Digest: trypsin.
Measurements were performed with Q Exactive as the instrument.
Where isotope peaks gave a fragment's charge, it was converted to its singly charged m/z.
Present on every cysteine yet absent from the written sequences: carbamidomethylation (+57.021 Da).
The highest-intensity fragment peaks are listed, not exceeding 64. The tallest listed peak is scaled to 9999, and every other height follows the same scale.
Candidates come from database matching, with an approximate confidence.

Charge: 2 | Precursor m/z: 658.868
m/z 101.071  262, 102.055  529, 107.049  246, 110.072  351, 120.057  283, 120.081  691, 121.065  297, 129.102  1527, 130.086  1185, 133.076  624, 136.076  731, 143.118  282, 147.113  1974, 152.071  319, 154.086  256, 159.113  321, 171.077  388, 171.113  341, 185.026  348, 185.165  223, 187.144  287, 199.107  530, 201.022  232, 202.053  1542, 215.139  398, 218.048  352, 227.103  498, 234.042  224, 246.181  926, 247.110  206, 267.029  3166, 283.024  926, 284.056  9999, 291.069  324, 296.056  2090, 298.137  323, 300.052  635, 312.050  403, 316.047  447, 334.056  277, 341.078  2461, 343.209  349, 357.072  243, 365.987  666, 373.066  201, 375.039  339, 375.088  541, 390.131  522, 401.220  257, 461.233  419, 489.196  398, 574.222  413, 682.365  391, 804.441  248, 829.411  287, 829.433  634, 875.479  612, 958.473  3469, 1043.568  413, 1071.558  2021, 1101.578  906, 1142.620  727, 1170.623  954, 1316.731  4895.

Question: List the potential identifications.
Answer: SVRPQNFELVK (confidence 99%)

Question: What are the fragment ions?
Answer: parent at 1316.731, b8 at 958.473, b9 at 1071.558, y1 at 147.113, y1-H2O at 129.102, y1-NH3 at 130.086, b10 at 1170.623, y2 at 246.181, imm. F at 120.081, b7 at 829.433, imm. E at 102.055, a9 at 1043.568, b6 at 682.365, b3 at 343.209, a2 at 159.113, imm. Q at 101.071

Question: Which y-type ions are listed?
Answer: y1 and y2.

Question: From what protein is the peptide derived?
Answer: Matrilin-4 isoform X1 (matn4, A0AC58JRA4), residues 722 to 732.

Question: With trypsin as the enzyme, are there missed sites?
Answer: None.